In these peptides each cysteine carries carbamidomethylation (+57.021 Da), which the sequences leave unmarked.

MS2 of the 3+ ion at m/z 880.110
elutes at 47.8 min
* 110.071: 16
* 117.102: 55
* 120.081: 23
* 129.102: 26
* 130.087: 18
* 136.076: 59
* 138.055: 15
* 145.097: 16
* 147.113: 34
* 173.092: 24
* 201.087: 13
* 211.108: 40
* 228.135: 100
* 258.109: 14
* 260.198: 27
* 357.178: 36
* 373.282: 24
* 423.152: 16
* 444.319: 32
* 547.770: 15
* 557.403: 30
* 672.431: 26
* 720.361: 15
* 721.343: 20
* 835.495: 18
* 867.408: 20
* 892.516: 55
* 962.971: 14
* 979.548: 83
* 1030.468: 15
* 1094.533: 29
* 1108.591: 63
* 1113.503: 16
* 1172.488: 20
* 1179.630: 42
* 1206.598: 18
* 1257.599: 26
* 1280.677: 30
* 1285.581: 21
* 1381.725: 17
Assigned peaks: 147.113 y1 +K | 260.198 y2 +L | 373.282 y3 +L | 444.319 y4 +A | 557.403 y5 +I | 672.431 y6 +D | 835.495 y7 +Y | 892.516 y8 +G | 979.548 y9 +S | 1108.591 y10 +E | 1179.630 y11 +A | 1280.677 y12 +T | 1381.725 y13 +T | 962.971 y17++ | 228.135 b2 +VQ | 357.178 b3 +E | 1094.533 b9 | 547.770 b9++ | 1257.599 b10 +Y | 129.102 y1-H2O | 130.087 y1-NH3 | 211.108 b2-NH3 | 721.343 b12-H2O++ | 145.097 int TA-CO | 173.092 int TA | 201.087 int AE | 258.109 int QE | 423.152 int SGYD | 110.071 imm. H | 136.076 imm. Y
Possible peptides:
- VQEMIIHDQYTTAESGYDIALLK, probability 0.99
Share of listed intensity explained: 82%
Species: Mus musculus
Observed mass: 2637.308 Da
Order not shown by the fragments: V1-Q2, M4-I6, H7-Q9

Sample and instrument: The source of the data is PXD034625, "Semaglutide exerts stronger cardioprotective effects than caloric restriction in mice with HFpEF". Sample: Mus musculus. Sample conditions: material: blood plasma. Protein digestion was performed with trypsin. These are HCD spectra.